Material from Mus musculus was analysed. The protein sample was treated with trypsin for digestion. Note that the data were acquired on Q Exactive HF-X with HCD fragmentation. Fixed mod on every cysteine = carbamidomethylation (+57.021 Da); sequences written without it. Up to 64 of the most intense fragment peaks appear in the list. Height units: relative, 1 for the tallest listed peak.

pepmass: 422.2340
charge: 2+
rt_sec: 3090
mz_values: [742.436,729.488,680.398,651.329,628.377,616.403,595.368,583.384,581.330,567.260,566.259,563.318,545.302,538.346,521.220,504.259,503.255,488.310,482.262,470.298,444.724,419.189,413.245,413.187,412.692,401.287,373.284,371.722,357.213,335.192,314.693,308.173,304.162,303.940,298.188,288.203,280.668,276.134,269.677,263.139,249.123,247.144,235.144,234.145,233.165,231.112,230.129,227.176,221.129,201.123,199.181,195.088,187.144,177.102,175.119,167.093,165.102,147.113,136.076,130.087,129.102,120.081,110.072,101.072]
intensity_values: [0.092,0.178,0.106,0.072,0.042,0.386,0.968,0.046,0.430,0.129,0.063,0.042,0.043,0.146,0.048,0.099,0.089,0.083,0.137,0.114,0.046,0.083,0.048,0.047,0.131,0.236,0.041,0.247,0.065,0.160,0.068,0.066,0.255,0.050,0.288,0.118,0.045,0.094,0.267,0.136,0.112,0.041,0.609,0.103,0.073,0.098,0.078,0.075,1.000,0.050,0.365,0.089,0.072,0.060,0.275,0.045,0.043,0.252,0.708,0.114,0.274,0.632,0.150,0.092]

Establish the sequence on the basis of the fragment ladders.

The precursor, m/z 422.2340 with charge state 2+, has neutral mass 842.453 Da.

y ions read from the C-terminal end; the starting point is water plus a proton (19.018):
y1 147.113: +128.095 = K
y2 234.145: +87.032 = S
y3 335.192: +101.047 = T
y4 482.262: +147.070 = F
y5 581.330: +99.068 = V
y6 680.398: +99.068 = V
Subtracting the last y ion from MH+: 163.06 = Y

The spectrum is assigned to YVVFTSK, calculated mass 842.454 Da.

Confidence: secure
Fragment annotation:
immonium Y: 136.076
immonium F: 120.081
a2: 235.144
y5: 581.330
y1-H2O: 129.102
y1: 147.113
y3: 335.192
y4: 482.262
b2: 263.139
y1-NH3: 130.087
y6: 680.398
y2: 234.145
y5-H2O: 563.318
Probable second peptide in the scan: TFGHLLR, 2+, precursor 422.24. Ions: y1 175.119, b2 249.123, y2 288.203, y3 401.287, y4 538.346, y5 595.368, y6 742.436